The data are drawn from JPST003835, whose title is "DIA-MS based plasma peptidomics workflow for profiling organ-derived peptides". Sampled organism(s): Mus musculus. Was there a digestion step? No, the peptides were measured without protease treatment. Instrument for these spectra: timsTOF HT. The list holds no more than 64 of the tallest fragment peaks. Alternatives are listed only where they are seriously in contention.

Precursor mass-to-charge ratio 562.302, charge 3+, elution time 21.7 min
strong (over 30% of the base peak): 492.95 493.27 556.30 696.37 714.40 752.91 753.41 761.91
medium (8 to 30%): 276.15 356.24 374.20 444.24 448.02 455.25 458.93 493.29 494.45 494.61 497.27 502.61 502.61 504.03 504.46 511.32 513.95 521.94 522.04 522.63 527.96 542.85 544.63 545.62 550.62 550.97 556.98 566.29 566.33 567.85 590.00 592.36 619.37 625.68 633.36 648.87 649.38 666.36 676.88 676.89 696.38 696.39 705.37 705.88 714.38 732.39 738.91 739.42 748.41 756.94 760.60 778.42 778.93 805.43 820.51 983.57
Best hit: EQMNKAYKRLFLSG - 99%
Modifications: none; Elemental formula: C75H121N21O21S; Calculated mass: 1683.8767 Da; Matched intensity: 44%; Protein match: Mitochondrial 2-oxoglutarate/malate carrier protein (Slc25a11, Q9CR62); Position in protein: 301-314; Neutral mass: 1683.884 Da; Residues the ladder does not order: N4-A6, K8-F11
Fragment annotation: 276.15 (y3+), 556.30 (prec-H2O+++), 566.29 (b9-H2O++), 648.87 (y11++), 649.38 (y11++ isotope), 696.37 (b11-H2O++), 705.37 (b11++), 705.88 (y12-NH3++), 714.40 (y12++), 752.91 (b12-H2O++), 753.41 (b12-NH3++), 761.91 (b12++), 778.42 (y13++), 778.93 (y13++ isotope), 805.43 (b13++), 820.51 (y7+), 983.57 (y8+)